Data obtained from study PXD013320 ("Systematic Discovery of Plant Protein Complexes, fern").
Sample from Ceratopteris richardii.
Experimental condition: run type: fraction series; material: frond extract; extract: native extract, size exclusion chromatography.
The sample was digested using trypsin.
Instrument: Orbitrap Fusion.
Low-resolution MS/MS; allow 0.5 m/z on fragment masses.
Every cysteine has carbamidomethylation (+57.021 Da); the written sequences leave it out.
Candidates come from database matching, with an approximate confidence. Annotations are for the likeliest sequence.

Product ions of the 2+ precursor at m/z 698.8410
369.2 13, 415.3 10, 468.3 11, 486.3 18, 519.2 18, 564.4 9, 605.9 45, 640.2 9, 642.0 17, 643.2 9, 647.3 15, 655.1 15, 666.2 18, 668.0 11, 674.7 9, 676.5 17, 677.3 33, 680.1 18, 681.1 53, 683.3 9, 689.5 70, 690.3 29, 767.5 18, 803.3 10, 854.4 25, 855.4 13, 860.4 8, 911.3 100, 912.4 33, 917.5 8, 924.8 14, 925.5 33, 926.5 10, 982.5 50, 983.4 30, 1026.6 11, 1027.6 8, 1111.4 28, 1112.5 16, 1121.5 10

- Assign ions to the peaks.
  519.2 is y4+, 666.2 is y5+ +F, 767.5 is y6+ +T, 854.4 is y7+ +S, 911.3 is y8+ +G, 982.5 is y9+ +A, 1111.4 is y10+ +E, 605.9 is y11++ +V, 415.3 is b4+, 486.3 is b5+ +A, 1121.5 is b11+, 468.3 is b5-H2O+, 860.4 is b9-H2O+, 917.5 is b10-H2O+, 689.5 is parent-H2O++, 855.4 is y7+ isotope, 912.4 is y8+ isotope, 983.4 is y9+ isotope, 1112.5 is y10+ isotope

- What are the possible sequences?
  VSVEAGSTFGWEK - confident, 99%